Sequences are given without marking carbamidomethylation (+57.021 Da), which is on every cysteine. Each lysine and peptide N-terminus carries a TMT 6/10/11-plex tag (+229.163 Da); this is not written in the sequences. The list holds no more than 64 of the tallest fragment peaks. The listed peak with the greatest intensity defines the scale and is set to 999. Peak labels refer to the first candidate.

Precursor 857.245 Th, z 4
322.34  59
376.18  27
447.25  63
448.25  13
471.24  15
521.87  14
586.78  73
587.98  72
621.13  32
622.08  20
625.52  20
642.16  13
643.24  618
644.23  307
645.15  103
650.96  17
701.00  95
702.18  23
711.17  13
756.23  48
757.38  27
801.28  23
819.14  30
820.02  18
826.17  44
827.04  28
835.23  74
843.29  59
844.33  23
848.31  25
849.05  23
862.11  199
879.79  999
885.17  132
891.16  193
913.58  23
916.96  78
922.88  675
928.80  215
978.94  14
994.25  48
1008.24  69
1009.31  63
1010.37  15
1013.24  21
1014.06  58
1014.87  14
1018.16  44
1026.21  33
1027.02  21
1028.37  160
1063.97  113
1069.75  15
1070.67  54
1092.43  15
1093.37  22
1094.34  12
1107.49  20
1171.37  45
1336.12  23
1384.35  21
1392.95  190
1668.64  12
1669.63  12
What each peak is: 376.18 is y1 +K | 447.25 is y2 +A | 643.24 is y4 +PV | 322.34 is y4 2+ | 756.23 is y5 +L | 843.29 is y6 +S | 835.23 is y14 2+ | 801.28 is b6 | 701.00 is b13 2+ | 879.79 is b14 2+ +K | 1028.37 is b17 2+ +PTV | 1063.97 is b18 2+ +A | 1171.37 is b20 2+ +SQ | 448.25 is y2 iso1 | 644.23 is y4 iso1 | 757.38 is y5 iso1 | 844.33 is y6 iso1
Best candidate: STNVAVDSGGGLLKPTVASQNQSLPVAK (99%)
Modified residues: only the fixed ones
Formula: C141[13C]12H260N37[15N]3O47
Monoisotopic mass: 3424.9498 Da
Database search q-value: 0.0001
Order not shown by the fragments: S1-V6, D7-L13, P15-V17, S19-Q20, N21-Q22, P25-V26

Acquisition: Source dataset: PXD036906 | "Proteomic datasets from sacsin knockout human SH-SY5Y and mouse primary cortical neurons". Source species: Mus musculus. Proteins were cut into peptides with trypsin. Fragmentation: CID. Fragments were measured at unit resolution, so match them within 0.5 m/z.